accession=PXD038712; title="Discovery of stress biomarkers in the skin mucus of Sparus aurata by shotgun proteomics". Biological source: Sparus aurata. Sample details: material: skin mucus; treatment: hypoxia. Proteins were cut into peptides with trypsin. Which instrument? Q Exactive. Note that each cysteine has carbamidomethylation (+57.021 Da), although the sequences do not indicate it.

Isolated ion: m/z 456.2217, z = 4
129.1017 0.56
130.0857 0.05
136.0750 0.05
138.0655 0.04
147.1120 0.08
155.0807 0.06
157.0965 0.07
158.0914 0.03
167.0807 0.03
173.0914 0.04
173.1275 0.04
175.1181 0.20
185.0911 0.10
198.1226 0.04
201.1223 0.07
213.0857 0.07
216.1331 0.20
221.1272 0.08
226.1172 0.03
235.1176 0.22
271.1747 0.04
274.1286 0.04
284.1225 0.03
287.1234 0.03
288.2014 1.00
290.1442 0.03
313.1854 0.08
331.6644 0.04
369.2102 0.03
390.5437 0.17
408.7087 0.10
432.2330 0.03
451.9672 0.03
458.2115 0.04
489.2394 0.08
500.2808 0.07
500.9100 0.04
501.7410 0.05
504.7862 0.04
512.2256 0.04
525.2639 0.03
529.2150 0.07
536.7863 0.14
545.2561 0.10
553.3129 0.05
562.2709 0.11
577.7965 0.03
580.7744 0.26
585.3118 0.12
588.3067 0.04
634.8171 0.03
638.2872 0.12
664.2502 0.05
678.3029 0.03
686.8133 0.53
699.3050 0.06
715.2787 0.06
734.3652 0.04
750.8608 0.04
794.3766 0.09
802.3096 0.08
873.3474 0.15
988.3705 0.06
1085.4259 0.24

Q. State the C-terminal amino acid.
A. R (arginine).

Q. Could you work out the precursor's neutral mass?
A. By the relation M = (m/z − 1.00728) × 4, M is 1820.858 Da.

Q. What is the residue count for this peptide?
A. Peptide length = 16 residues.

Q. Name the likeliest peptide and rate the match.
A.
  HPSKPDASGECRPDLR (99%)

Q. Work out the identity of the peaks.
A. 175.12 [y1], 288.20 [y2], 500.28 [y4], 408.71 [y6++], 501.74 [y8++], 545.26 [y9++], 580.77 [y10++], 638.29 [y11++], 686.81 [y12++], 458.21 [y12+++], 750.86 [y13++], 500.91 [y13+++], 794.38 [y14++], 562.27 [y15+++], 235.12 [b2], 331.66 [b6++], 512.23 [b14+++], 158.09 [y1-NH3], 271.17 [y2-NH3], 678.30 [y12-NH3++], 432.23 [b4-H2O], 451.97 [precursor-NH3++++], 157.10 [internal PS-CO], 167.08 [internal PS-H2O], 185.09 [internal PS], 198.12 [internal SK-H2O], 213.09 [internal PD], 216.13 [internal SK], 284.12 [internal PDA], 313.19 [internal PSK], 525.26 [internal PSKPD], 529.22 [internal CRPD]

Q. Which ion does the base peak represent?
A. Peak at m/z 288.2014, assigned y2: the last 2 residues (LR), charge 1+.

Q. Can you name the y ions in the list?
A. y1, y2, y4, y6, y8, y9, y10, y11, y12, y13, y14 and y15.